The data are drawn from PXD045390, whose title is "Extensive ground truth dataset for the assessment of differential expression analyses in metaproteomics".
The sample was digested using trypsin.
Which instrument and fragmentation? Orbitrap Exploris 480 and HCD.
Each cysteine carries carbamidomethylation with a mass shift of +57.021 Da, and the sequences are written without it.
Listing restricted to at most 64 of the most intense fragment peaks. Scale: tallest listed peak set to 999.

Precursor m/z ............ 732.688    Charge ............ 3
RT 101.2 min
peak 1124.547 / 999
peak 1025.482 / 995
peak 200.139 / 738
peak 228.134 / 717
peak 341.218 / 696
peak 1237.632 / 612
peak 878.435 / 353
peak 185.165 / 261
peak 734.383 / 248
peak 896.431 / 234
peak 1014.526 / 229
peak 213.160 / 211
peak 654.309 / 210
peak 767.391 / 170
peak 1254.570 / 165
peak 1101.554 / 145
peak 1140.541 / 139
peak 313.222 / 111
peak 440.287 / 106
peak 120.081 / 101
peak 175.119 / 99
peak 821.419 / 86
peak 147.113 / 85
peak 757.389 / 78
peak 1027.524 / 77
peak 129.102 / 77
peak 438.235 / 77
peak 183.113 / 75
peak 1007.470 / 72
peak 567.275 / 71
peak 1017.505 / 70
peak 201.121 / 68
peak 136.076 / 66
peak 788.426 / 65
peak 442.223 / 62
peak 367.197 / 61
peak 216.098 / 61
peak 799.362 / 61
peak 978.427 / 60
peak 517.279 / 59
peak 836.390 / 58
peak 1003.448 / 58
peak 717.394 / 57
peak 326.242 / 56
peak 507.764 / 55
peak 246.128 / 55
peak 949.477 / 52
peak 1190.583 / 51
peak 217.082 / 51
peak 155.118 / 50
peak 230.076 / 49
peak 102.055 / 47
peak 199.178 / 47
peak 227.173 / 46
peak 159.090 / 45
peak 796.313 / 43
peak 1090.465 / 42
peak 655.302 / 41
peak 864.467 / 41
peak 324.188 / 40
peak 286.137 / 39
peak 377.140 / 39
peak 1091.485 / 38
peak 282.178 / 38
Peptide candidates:
  SMM[Oxidation]TTDLVTVSPEATVAEAAR [toss-up, 60%]
  SM[Oxidation]MTTDLVTVSPEATVAEAAR [long shot, 30%]
Localization is not certain.
Precursor neutral mass: 2195.042 Da
Identified fragments for the leading candidate: 102.06 Imm-E; 175.12 y1; 507.76 y10++; 517.28 y5; 717.39 y7; 788.43 y8; 796.31 b7; 978.43 b9-H2O; 1014.53 y10; 1101.55 y11
Likely interfering peptide: NLLVEELSEAGYK (2+), giving 147.11 y1; 228.13 b2; 341.22 b3; 367.20 y3; 438.24 y4; 440.29 b4; 567.28 y5; 654.31 y6; 767.39 y7; 896.43 y8; 1025.48 y9; 1027.52 b9; 1124.55 y10; 1237.63 y11